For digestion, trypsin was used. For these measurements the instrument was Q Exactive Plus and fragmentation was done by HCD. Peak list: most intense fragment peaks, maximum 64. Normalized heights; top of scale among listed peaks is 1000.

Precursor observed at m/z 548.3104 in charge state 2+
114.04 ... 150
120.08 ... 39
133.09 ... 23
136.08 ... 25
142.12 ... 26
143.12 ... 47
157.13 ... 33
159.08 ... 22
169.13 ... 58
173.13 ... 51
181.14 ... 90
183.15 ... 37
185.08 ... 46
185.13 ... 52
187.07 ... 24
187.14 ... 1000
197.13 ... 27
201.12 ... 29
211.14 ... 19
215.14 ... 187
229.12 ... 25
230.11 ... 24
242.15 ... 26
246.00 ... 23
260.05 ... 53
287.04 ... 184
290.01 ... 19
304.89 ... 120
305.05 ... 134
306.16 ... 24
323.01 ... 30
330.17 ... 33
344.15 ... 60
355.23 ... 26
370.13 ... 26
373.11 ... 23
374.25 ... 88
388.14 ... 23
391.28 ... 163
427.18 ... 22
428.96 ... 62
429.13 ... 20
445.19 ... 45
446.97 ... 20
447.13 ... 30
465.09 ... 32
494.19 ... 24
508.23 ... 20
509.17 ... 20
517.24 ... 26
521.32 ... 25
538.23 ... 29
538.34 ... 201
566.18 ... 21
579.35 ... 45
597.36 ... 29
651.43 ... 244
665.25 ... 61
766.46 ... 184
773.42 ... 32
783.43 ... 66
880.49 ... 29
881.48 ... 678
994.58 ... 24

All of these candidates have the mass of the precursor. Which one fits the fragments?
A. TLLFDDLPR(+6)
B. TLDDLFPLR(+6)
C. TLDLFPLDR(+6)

Option B.

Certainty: 99%
Fragment matches:
a2+	187.14
y7+	881.48
y5+	651.43
y4+	538.34
b2+	215.14
y6+	766.46
y3+	391.28
y1+	181.14
y3-NH3+	374.25
int. LDD	344.15
b4+	445.19
imm(F)	120.08
int. PL-CO	183.15
b3+	330.17
int. LD-CO	201.12
b2-H2O+	197.13
int. LD	229.12
y4-NH3+	521.32
y8+	994.58
b4-H2O+	427.18
int. PL	211.14